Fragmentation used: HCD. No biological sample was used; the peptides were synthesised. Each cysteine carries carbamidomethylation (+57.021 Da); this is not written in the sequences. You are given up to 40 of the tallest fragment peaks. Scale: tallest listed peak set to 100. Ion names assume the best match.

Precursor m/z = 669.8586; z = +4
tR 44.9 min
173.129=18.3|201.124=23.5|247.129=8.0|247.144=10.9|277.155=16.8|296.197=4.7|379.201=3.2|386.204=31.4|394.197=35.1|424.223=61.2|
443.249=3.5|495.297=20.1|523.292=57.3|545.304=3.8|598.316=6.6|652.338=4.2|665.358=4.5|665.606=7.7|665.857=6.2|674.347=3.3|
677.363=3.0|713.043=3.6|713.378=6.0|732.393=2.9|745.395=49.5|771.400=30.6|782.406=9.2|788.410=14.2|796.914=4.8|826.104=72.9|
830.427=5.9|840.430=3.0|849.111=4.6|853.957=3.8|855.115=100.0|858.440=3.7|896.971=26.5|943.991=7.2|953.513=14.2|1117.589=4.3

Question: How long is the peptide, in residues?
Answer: Its length is 23 residues.

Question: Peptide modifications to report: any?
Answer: None.

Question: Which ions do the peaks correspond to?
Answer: 545.304 -> y4, 674.347 -> y5, 771.400 -> y6, 386.204 -> y6(2+), 830.427 -> y14(2+), 943.991 -> y16(2+), 713.043 -> y18(3+), 1117.589 -> y19(2+), 745.395 -> y19(3+), 788.410 -> y20(3+), 826.104 -> y21(3+), 855.115 -> y22(3+), 201.124 -> b2, 443.249 -> b4, 677.363 -> b6, 896.971 -> b16(2+), 598.316 -> b16(3+), 953.513 -> b17(2+), 296.197 -> b3-18, 173.129 -> a2, 665.358 -> precursor-18(4+), 665.606 -> precursor-17(4+), 665.857 -> precursor-17(4+) 13C, 713.378 -> y18(3+) 13C

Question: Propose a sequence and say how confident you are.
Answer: {"ISIEPHINIGSRFQAEIPELQER": 0.99}

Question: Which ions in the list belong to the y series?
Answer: y4, y5, y6, y14, y16, y18, y19, y20, y21 and y22.